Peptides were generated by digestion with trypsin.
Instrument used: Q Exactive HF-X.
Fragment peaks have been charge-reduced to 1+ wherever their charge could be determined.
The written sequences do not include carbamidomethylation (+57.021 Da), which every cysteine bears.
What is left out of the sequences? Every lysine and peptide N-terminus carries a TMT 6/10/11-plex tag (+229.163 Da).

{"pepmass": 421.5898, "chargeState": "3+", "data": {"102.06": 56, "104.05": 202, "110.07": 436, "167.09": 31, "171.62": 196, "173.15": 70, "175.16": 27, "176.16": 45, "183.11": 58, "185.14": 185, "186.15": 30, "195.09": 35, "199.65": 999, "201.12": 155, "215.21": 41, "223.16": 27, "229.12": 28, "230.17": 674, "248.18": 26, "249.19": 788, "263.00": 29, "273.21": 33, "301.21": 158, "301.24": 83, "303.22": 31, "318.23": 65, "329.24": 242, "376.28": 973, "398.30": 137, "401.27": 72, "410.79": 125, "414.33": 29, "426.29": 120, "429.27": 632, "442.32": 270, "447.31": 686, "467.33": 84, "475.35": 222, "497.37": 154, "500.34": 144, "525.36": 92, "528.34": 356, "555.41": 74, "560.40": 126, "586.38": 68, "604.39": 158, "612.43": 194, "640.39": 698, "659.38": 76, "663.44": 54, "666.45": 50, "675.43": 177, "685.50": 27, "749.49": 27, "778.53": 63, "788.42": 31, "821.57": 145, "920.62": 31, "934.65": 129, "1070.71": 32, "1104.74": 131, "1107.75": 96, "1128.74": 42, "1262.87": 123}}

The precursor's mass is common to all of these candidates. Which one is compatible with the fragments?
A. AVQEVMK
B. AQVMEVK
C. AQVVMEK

Best fit: B

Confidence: near certain
What each peak is:
immonium E 102.06
immonium M 104.05
cleaved tag 230.17
a1 273.21
b1 301.21
y1 376.28
a2 401.27
b2 429.27
y2 475.35
a3 500.34
b3 528.34
y3-18 586.38
y3 604.39
b4 659.38
b5 788.42